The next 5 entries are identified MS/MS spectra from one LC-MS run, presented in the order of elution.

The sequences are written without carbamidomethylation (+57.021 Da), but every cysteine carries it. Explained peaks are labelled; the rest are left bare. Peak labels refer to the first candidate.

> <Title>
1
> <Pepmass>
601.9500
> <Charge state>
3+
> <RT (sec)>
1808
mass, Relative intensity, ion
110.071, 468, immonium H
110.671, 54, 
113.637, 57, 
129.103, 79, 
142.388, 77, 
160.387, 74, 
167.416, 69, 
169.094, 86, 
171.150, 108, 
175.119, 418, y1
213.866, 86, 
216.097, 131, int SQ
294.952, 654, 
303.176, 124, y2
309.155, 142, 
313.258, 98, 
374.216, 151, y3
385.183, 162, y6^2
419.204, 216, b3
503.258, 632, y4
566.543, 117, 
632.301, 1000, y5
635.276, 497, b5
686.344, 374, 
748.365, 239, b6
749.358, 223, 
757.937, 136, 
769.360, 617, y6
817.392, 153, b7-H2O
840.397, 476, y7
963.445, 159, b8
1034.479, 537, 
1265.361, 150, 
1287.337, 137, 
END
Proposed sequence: RFDSELSQAHEEAQR picked at isotope +1 (0.90)

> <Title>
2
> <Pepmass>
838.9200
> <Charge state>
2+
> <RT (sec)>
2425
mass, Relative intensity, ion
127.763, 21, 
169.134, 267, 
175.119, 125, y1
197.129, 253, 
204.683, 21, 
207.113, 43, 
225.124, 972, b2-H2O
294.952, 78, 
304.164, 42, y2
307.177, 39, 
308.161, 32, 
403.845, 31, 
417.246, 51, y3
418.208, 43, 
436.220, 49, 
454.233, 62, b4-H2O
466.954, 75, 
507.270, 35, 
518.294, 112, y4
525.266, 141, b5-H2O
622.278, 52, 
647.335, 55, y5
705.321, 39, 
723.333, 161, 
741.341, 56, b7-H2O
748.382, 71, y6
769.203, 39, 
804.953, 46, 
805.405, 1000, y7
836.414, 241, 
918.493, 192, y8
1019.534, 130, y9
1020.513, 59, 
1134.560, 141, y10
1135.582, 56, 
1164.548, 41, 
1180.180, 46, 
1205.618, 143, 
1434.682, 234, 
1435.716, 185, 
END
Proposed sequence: (+42.01)-ISTQADTIGTETLER (0.99)

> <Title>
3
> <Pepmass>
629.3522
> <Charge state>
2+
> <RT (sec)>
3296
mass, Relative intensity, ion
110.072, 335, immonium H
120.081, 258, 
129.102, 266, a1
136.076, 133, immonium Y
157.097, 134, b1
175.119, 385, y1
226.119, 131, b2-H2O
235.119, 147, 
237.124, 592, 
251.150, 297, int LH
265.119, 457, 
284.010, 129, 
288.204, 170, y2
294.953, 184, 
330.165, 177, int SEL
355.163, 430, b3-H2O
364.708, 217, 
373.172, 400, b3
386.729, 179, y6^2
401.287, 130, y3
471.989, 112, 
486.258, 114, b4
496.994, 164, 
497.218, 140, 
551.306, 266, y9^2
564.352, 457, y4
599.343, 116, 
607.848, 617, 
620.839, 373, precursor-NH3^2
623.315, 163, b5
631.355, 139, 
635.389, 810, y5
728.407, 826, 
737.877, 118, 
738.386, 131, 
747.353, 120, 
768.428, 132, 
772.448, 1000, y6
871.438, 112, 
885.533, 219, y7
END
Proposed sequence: (+43.01)-LSELHAYILR (0.99)

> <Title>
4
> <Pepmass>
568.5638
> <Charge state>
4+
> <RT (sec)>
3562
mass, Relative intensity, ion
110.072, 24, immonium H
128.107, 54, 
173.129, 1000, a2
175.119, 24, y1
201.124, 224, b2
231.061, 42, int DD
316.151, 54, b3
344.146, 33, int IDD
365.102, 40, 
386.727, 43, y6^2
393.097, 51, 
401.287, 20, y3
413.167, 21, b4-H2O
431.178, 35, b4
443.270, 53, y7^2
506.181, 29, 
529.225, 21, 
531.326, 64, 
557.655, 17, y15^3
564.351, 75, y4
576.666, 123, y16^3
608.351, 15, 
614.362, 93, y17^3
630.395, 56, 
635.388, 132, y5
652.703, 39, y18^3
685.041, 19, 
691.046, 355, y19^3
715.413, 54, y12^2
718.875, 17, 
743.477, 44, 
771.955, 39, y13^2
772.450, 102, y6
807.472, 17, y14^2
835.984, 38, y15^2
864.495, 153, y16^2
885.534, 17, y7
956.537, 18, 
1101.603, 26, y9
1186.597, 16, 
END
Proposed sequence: SIDDIGGALSKLSELHAYILR (0.99)

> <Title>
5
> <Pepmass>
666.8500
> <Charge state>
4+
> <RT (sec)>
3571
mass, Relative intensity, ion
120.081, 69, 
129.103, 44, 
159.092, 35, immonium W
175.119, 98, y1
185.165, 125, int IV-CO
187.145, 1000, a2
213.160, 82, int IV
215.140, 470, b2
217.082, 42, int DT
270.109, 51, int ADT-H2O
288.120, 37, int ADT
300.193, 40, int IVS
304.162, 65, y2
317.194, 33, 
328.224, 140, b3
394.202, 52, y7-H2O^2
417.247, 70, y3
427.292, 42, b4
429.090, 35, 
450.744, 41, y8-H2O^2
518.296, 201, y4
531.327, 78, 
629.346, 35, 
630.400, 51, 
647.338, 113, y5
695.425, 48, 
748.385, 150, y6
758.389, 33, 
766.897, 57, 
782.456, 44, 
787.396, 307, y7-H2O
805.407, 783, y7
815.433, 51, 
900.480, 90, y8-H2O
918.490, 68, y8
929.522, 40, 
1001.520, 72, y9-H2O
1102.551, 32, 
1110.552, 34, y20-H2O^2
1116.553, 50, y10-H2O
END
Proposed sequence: TIIVSMWAKISTQADTIGTETLER (0.90)

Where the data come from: Sample: Homo sapiens. Cleavage enzyme: trypsin. Which fragmentation method? HCD.